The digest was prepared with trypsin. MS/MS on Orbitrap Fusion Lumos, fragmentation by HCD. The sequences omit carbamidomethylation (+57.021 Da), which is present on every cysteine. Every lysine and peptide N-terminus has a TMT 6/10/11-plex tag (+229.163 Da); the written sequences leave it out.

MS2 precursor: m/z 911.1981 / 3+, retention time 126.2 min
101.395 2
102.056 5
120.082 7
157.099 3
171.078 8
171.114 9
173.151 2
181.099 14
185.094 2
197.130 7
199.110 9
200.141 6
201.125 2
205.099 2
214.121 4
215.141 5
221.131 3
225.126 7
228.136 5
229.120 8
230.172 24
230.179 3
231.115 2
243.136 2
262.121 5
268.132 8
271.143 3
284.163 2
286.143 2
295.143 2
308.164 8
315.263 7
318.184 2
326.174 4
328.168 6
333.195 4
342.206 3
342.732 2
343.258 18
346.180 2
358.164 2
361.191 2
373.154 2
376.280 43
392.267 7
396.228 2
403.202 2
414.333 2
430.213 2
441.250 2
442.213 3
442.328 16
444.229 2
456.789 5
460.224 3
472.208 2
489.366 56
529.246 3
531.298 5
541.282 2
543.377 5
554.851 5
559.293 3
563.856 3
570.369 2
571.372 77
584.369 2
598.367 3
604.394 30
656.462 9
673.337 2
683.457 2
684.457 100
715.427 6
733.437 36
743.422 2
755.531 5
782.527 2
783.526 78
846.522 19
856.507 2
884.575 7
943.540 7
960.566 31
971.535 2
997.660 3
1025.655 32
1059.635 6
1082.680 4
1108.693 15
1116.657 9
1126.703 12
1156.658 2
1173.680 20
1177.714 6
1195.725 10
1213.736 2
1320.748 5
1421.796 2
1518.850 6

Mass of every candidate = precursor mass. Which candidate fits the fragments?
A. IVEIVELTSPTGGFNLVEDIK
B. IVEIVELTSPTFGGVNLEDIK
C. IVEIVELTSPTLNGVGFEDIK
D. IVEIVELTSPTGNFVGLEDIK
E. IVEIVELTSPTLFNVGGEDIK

Best fit: B

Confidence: 0.99
Annotated peaks: imm E (102.056); imm F (120.082); int. GV (157.099); int. PT-28 (171.114); int. PT-18 (181.099); int. SP (185.094); int. LT-18 (197.130); int. PT (199.110); int. NL-28 (200.141); int. VE-28 (201.125); int. FG (205.099); int. VN (214.121); int. LT (215.141); int. EI-18 (225.126); int. NL (228.136); int. VE (229.120); whole tag (230.172); int. EI (243.136); int. FGG (262.121); int. TSP-18 (268.132); int. GVN (271.143); int. TSP (286.143); a1 (315.263); int. GGVN (328.168); int. VEI (342.206); b1 (343.258); int. PTF (346.180); int. LED (358.164); int. FGGV (361.191); y1 (376.280); int. PTFG (403.202); a2 (414.333); b2 (442.328); int. PTFGG (460.224); int. NLED (472.208); y2 (489.366); a3 (543.377); int. PTFGGV (559.293); b3 (571.372); y3 (604.394); a4 (656.462); b4 (684.457); y4-18 (715.427); y4 (733.437); a5 (755.531); b5 (783.526); y5 (846.522); y6-17 (943.540); y6 (960.566); a7 (997.660); b7 (1025.655); y7 (1059.635); b8-18 (1108.693); y8 (1116.657); b8 (1126.703); y9-17 (1156.658); y9 (1173.680); b9-18 (1195.725); b9 (1213.736); y10 (1320.748); y11 (1421.796); y12 (1518.850)